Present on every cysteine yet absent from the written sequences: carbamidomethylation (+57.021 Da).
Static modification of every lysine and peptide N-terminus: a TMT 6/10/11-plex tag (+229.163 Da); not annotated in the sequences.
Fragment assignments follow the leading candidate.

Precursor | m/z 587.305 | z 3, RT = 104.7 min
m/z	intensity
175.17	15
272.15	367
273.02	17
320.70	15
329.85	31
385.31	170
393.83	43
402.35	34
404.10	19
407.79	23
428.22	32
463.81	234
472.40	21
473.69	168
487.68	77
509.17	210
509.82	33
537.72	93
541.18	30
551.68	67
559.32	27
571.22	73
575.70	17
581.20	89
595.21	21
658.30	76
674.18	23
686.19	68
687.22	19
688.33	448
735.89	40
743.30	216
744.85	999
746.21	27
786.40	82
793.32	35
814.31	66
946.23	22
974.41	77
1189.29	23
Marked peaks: y2 at 272.15, y3 at 385.31, y4 at 571.22, y5 at 686.19, y6 at 743.30, y7 at 814.31, y7++ at 407.79, y8 at 974.41, y8++ at 487.68, y9++ at 551.68, b2 at 472.40, b3 at 559.32, b4 at 658.30, b5 at 786.40, b6++ at 473.69, b7++ at 509.17, b8++ at 537.72, b9++ at 595.21, b10++ at 688.33, b11++ at 744.85, b12++ at 793.32, b3-H2O at 541.18, b11-H2O++ at 735.89, parent-H2O+++ at 581.20, y5 iso1 at 687.22
Candidate sequences:
1) ELSVQCAGDWLPR | 99%
Mods: only the fixed ones | Explained intensity: 86% | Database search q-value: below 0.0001 | Source protein: Alpha-1,3/1,6-mannosyltransferase ALG2 (Alg2, Q9DBE8) | Organism: Mus musculus | Neutral mass: 1758.893 Da | Residues the ladder does not order: E1-L2

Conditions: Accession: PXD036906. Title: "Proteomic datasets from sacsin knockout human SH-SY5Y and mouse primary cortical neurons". The sample originates from Mus musculus. Proteins were digested with trypsin. Precursor fragmentation: CID. Fragment masses are of low resolution, good to about 0.5 m/z.